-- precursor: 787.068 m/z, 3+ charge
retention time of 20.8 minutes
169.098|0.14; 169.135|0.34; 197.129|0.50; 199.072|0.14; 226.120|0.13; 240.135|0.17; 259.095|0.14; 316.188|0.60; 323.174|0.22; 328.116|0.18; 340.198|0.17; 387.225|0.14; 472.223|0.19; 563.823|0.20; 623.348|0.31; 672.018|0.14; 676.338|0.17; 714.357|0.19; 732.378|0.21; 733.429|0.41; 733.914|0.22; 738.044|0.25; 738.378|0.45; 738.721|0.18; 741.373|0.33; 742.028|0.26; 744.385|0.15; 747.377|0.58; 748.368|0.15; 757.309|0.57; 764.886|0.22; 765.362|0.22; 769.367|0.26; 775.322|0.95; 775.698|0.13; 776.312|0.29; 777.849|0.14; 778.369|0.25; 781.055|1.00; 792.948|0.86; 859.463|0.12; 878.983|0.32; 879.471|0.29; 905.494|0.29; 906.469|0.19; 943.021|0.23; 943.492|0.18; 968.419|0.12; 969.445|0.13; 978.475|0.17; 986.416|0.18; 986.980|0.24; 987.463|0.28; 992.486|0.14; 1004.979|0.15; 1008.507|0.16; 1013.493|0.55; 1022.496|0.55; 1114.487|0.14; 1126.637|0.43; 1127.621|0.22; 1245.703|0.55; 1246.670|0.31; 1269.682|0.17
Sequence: ESEEKGDPNKPSGFRSVKAPVT, strong, 90%
PTMs: none
Share of listed intensity explained: 49%
Backbone bonds with an ion: 7 of 21
Protein: PDZ and LIM domain protein 1 (PDLIM1, O00151)
Identified fragments: {"int(AP)": 169.098, "int(PV-28)": 169.135, "int(PV)": 197.129, "b2-18": 199.072, "int(EE)": 259.095, "y3": 316.188, "b3-18": 328.116, "int(PNK)": 340.198, "y4": 387.225, "y12^2": 623.348, "b7-18": 757.309, "b7": 775.322, "parent-18^3": 781.055, "y15^2": 792.948, "y17^2": 878.983, "y18^2": 943.021, "b18-17^2": 978.475, "b9": 986.416, "b18^2": 986.980, "b19-18^2": 1013.493, "b19^2": 1022.496, "b10": 1114.487, "y12": 1245.703}

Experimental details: The specimen is from Homo sapiens. Recorded for this sample: material: blood serum; clinical group: healthy; extract: endogenous peptides (below 10 kDa ultrafiltrate, C18 desalted). The peptides went into the measurement without being digested by a protease. Analysis was carried out on Q Exactive HF.